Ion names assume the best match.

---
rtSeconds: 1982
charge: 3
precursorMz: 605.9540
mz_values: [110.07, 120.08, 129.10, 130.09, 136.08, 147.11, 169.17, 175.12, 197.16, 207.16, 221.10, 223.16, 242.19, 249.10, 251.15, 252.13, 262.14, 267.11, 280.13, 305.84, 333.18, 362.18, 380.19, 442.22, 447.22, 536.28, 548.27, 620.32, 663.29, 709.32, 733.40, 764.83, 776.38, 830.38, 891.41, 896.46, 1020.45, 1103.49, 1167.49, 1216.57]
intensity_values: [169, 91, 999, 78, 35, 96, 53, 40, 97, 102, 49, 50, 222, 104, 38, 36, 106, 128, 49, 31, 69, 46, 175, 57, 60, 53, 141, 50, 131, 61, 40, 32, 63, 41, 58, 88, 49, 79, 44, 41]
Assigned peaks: 147.11 is y1 +K; 262.14 is y2 +D; 333.18 is y3 +A; 447.22 is y4 +N; 548.27 is y5 +T; 663.29 is y6 +D; 776.38 is y7 +L; 891.41 is y8 +D; 1020.45 is y9 +E; 1167.49 is y10 +M[Oxidation]; 709.32 is y12(2+) +HI; 830.38 is y14(2+) +IE; 536.28 is b4; 130.09 is y1-17; 1103.49 is y10-64; 1216.57 is y11-64; 764.83 is y13-18(2+); 129.10 is a1; 242.19 is a2; 223.16 is int HI-28; 249.10 is int EH-18; 251.15 is int HI; 267.11 is int EH; 362.18 is int IEH-18; 380.19 is int IEH; 110.07 is immonium H
Suggested sequence: [Carbamidomethyl]-VIEHIM[Oxidation]EDLDTNADK
Estimated confidence: high, 85%
Could also be: nothing close
PTMs: carbamidomethylation on the N-terminus and oxidation on M6 | Molecular formula: C75H122N20O30S | Calculated mass: 1814.8356 Da | Bond coverage: 13 of 14 | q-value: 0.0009 | From protein: Protein S100-A9 (S100A9, P06702) | Taxon: Homo sapiens | Residues whose order the peaks leave open: I2-E3

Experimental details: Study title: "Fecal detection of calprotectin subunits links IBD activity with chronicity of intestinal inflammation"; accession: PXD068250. Sample from Homo sapiens. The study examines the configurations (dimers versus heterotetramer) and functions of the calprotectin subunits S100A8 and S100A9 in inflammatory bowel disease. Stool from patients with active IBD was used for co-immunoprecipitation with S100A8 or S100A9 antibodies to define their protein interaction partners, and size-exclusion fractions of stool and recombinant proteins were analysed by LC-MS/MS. Protein cleavage by trypsin. Instrument: Orbitrap Eclipse; fragmentation: HCD.